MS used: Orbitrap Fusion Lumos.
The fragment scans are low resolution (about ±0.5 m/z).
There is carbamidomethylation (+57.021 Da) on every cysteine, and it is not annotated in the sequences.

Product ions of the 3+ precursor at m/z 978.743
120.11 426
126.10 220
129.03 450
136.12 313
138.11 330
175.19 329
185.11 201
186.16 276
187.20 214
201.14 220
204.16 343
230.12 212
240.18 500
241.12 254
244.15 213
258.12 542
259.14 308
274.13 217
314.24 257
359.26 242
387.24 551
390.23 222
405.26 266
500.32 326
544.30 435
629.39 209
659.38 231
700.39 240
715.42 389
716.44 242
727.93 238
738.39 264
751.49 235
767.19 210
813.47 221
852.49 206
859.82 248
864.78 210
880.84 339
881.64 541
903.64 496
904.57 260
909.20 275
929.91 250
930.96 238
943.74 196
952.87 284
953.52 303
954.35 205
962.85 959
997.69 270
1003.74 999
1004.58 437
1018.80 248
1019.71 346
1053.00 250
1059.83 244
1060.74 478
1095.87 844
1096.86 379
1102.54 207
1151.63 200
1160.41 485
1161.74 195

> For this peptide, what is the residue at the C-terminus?
Arginine, written R.

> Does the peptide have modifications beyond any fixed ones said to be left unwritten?
Yes, namely phosphorylation on S21.

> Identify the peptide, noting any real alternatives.
EQFLEAITVSAGDEEEEEDGS[Phospho]REER (prob. 0.95)

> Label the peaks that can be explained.
120.11 (Imm-F), 175.19 (y(1)), 230.12 (a(2)), 258.12 (b(2)), 405.26 (b(3)), 629.39 (b(5)-H2O or y(16)-H2O³⁺), 700.39 (b(6)-H2O), 715.42 (y(6)-H3PO4), 738.39 (y(5)-H2O or y(12)-H3PO4²⁺), 813.47 (y(6) or b(7)-H2O), 859.82 (y(15)-H3PO4²⁺), 909.20 (y(15)²⁺), 1003.74 (b(18)²⁺ or y(18)-H3PO4²⁺)

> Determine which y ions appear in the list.
y1 and y15.

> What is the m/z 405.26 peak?
The signal at m/z 405.26 is annotated b(3): the first 3 residues (EQF), charge 1+.

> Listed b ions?
b2 and b3.